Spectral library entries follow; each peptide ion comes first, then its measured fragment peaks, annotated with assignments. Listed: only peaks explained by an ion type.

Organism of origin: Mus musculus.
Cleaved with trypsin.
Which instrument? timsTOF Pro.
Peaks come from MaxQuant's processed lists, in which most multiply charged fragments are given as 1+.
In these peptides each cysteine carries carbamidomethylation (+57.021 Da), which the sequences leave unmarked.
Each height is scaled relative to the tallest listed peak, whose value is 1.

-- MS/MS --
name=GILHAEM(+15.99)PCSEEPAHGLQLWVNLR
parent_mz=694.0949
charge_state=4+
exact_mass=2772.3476
m/z  Intensity  label
335.6869  0.037  y5-NH3++
384.6885  0.086  b7++
402.2431  0.062  y3
421.2537  0.086  b4
492.2928  0.050  b5
501.3119  0.214  y4
603.2036  0.068  internal PCSEE
621.3351  0.410  b6
687.3933  0.359  y5
704.3691  0.085  b7-CH4SO
768.3694  0.878  b7
800.4741  0.191  y6
1025.4574  0.048  b9
1098.6399  0.179  y9
1177.5267  0.048  b11-CH4SO
1235.6967  0.213  y10
1306.7375  0.058  y11
1403.7854  0.604  y12
1514.8215  0.082  y13-H2O
1532.8330  0.140  y13
1644.8584  0.061  y14-NH3
1661.8654  0.180  y14
1730.8857  0.102  y15-H2O
1748.9056  1.000  y15
1845.8278  0.077  b17
1890.9215  0.046  y16-H2O
1908.9352  0.220  y16
1987.9746  0.203  y17-H2O
2005.9868  0.365  y17
2086.9673  0.041  b19
2539.2410  0.039  y22-CH4SO
Confidence: high